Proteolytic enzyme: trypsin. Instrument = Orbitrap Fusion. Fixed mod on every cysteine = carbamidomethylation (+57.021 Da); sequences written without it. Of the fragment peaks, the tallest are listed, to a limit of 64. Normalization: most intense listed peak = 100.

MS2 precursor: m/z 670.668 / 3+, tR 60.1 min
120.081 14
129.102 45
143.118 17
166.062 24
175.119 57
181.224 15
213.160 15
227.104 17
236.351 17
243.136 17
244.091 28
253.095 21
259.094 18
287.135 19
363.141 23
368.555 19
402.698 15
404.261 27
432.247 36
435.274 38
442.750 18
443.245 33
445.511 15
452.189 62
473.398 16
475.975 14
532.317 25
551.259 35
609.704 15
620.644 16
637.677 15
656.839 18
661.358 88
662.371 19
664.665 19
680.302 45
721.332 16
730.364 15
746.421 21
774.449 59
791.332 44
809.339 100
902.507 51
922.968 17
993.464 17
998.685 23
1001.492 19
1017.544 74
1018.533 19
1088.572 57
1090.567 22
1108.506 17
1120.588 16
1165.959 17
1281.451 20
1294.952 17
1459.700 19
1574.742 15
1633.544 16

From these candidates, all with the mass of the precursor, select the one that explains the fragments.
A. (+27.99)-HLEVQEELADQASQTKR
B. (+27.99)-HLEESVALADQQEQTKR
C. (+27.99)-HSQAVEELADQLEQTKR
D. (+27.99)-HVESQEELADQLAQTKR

C, peptide (+27.99)-HSQAVEELADQLEQTKR.

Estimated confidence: good, 85%
Marked peaks: 175.119 -> y1 | 404.261 -> y3 | 532.317 -> y4 | 661.358 -> y5 | 774.449 -> y6 | 902.507 -> y7 | 1017.544 -> y8 | 1088.572 -> y9 | 730.364 -> y12²⁺ | 922.968 -> y16²⁺ | 166.062 -> b1 | 253.095 -> b2 | 452.189 -> b4 | 551.259 -> b5 | 680.302 -> b6 | 809.339 -> b7 | 993.464 -> b9 | 1108.506 -> b10 | 442.750 -> y7-H2O²⁺ | 443.245 -> y7-NH3²⁺ | 656.839 -> y11-H2O²⁺ | 363.141 -> b3-H2O | 791.332 -> b7-H2O | 664.665 -> p-H2O³⁺ | 243.136 -> EL internal | 244.091 -> DQ internal | 259.094 -> EE internal | 287.135 -> SQA internal